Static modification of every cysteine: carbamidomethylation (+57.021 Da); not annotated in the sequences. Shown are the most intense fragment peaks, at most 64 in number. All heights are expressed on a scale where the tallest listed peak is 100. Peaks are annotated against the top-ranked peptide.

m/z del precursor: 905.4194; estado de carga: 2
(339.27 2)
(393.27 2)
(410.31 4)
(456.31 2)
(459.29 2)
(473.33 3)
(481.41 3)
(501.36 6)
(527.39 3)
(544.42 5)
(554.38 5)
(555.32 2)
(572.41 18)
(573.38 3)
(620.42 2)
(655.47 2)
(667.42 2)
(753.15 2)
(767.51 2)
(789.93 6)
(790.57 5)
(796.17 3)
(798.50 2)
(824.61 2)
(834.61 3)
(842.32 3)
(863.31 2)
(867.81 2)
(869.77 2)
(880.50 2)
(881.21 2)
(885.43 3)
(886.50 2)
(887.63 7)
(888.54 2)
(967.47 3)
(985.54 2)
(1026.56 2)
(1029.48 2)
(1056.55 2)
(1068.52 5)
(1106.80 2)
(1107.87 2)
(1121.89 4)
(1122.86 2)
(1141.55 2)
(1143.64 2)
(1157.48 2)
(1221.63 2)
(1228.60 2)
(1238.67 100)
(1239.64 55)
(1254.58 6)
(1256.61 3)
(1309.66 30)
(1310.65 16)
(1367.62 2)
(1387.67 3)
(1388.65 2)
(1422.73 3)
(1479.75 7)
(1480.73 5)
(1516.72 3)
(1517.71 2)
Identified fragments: 667.42: y5; 798.50: y6; 1026.56: y8; 1238.67: y10; 1309.66: y11; 1422.73: y12; 1479.75: y13; 789.93: y14^2; 501.36: b5; 572.41: b6; 1143.64: b11; 1256.61: b12; 1387.67: b13; 1516.72: b14; 880.50: b9-18; 473.33: a5; 544.42: a6; 573.38: b6 13C; 1239.64: y10 13C; 1310.65: y11 13C; 1388.65: b13 13C; 1480.73: y13 13C; 1517.71: b14 13C
Candidates:
#1 ACVGLAPDNNMLMEFK [confident]
Calculated mass: 1808.8259 Da | Intensity explained: 72% | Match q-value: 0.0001 | Protein: inositol-3-phosphate synthase (CHLRE_03g180250v5, A8IDE6) | Taxon: Chlamydomonas reinhardtii | Order not fixed by the main ion series: A1-C2, P7-D8, F15-K16

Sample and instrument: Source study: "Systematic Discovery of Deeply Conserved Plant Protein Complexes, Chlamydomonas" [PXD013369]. Species of origin: Chlamydomonas reinhardtii. Experimental condition: run type: fraction series; material: whole cells; fraction: 50. Digestion: trypsin. Frag. method: CID. Fragment tolerance: 0.5 m/z.